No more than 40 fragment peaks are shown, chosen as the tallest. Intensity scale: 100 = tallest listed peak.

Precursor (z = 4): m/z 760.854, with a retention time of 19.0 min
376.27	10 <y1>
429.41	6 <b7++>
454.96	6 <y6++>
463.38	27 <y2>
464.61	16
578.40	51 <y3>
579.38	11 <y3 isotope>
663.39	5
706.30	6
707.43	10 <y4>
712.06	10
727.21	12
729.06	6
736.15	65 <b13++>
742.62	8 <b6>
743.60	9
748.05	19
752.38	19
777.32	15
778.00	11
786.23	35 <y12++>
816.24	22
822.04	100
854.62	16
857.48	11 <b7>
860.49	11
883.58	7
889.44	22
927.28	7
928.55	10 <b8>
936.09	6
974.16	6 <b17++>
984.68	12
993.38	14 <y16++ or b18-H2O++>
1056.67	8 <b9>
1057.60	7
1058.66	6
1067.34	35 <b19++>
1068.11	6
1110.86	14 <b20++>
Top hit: [TMT6plex]-TLN[Ammonia-loss]GGSDAQDGNQPQHNGESNEDSK[TMT6plex]
Certainty: likely, 65%
Competing matches: none of these (unlikely, 35%)

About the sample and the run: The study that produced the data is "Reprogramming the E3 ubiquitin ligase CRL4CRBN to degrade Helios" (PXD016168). Sample from Homo sapiens. Sample details: run type: fraction series; strain: Jurkat; material: cells; health: T-cell acute lymphoblastic leukemia cell line; time: 4 hours; tmt channels: vehicle (DMSO) x3, ALV1 1 µM, ALV2 1 µM; fraction: 11. enzyme=trypsin. Fragmentation by CID; spectra measured on Orbitrap Fusion Lumos. Expect fragment mass errors of up to 0.5 m/z.